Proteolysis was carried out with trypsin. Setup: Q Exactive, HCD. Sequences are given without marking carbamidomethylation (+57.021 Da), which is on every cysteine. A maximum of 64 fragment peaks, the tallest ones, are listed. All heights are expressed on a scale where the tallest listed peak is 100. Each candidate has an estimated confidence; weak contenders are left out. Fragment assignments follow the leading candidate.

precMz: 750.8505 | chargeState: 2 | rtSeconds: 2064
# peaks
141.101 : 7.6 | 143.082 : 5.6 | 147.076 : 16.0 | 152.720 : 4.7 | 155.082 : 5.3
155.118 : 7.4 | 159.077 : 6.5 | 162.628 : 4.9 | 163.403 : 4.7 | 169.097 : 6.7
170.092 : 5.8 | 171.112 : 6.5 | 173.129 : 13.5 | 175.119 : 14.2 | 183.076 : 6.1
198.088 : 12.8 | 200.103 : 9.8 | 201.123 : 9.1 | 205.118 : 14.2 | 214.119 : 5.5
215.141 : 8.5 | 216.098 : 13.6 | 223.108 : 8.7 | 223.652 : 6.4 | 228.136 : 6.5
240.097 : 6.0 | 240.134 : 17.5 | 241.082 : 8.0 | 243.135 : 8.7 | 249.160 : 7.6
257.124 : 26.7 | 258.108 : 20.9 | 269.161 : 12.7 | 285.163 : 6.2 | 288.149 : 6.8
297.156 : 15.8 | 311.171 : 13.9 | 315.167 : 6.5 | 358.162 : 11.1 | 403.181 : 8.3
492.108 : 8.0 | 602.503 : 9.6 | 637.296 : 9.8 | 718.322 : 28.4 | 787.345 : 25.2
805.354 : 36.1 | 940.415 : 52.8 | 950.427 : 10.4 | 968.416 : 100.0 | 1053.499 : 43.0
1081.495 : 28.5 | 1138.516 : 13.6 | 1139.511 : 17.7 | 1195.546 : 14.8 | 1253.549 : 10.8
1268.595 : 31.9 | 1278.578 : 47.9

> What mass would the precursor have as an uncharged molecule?
1499.686 Da, found by subtracting 1.00728 from the m/z and multiplying the difference by 2.

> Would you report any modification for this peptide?
No, none to report.

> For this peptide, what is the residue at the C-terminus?
Serine (S).

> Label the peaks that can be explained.
198.09 internal-GGT-H2O
205.12 y2
216.10 internal-GGT
228.14 internal-LGG
288.15 b2
315.17 internal-GGTV
403.18 b7²⁺
718.32 b6
787.35 b7-H2O
805.35 b7
940.42 a8
968.42 b8
1053.50 a9
1081.50 b9
1138.52 b10
1139.51 b10 13C
1195.55 b11
1278.58 b12-H2O

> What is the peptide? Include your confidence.
MRETAESYLGGTVS (prob. 99%)

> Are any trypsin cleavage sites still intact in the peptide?
Missed after R2; count 1.

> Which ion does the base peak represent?
m/z 968.416: b8, the first 8 residues (MRETAESY), charge 1+.

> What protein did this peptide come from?
Heat shock 70 kDa protein (MMYC01_202034, A0A175WDC7), residues 125 to 138.

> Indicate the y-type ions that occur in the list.
y2.